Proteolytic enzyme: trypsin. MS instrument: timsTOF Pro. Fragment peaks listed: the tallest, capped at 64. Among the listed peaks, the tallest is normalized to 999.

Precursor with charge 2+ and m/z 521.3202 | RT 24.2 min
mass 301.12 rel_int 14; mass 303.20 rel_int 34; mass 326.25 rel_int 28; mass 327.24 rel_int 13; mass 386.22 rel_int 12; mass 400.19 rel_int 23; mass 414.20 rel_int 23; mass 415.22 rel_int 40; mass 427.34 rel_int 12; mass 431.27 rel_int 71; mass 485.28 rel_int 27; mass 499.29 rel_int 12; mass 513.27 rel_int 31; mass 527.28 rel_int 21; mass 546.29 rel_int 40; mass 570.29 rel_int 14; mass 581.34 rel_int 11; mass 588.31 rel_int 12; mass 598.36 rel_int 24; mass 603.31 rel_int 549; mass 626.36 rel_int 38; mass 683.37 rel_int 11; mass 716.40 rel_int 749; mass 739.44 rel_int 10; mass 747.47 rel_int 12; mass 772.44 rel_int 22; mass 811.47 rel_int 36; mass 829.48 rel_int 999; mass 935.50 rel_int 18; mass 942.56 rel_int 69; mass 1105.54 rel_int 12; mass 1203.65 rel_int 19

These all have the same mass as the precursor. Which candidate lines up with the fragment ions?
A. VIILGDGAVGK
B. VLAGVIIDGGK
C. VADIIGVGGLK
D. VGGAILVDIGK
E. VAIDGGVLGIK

Best fit: A
Matches among the b and y ions: 9 for A, 2 for B, 1 for C, 1 for D and 2 for E.

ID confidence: firm, 99%
What each peak is: 301.12 is int(GDGA); 303.20 is y3; 326.25 is b3; 431.27 is y5; 546.29 is y6; 603.31 is y7; 716.40 is y8; 739.44 is b8; 811.47 is y9-H2O; 829.48 is y9; 942.56 is y10